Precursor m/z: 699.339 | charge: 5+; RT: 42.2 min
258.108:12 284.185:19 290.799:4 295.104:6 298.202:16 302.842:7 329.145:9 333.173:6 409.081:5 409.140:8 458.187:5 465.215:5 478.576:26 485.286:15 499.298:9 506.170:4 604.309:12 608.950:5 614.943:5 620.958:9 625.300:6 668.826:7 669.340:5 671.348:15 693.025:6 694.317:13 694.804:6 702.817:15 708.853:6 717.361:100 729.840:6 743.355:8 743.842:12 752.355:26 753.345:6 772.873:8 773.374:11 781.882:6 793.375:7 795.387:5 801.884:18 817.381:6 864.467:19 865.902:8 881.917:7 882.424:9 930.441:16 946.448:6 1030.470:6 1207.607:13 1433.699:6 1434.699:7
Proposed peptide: QDSNRSEKETTQVVQEAEPESGAQPRPGYFK
Estimated confidence: probable
PTMs: none; Molecular formula: C147H230N44O55; Theoretical neutral mass: 3491.6553 Da; Intensity explained: 69%; Cleavages seen: 11 of 30; Source protein: Protein PRRC2C (Prrc2c, Q3TLH4); Protein's organism: Mus musculus; Order not fixed by the main ion series: Q1-T10, T11-Q12, S21-Q24, P25-K31
Explained peaks: 258.108 [internal-QE], 329.145 [internal-QEA], 458.187 [internal-QEAE], 478.576 [y13^3], 604.309 [y11^2], 668.826 [y12^2], 694.317 [b12-17^2], 702.817 [b12^2], 708.853 [y13-17^2], 717.361 [y13^2], 743.355 [b13-18^2], 743.842 [b13-17^2], 752.355 [b13^2], 772.873 [y14-18^2], 773.374 [y21^3], 781.882 [y14^2], 793.375 [b14-17^2], 801.884 [b14^2], 817.381 [y15^2], 864.467 [y7], 865.902 [b15^2], 881.917 [y16^2], 882.424 [y16^2+i], 930.441 [b16^2], 1030.470 [b18^2], 1207.607 [y11], 1433.699 [y13], 1434.699 [y13+i]

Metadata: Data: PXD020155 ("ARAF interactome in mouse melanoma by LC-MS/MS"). Sample organism: Mus musculus. Sample details: strain: NRAS-mutated mouse melanoma cells; material: cultured melanoma cells; medium: HAM F-12 with 10% fetal bovine serum; extract: anti-ARAF immunoprecipitation, on-bead tryptic digest. Digestion protease: trypsin. The mass spectrometer used was Q Exactive HF-X, with HCD as the fragmentation method.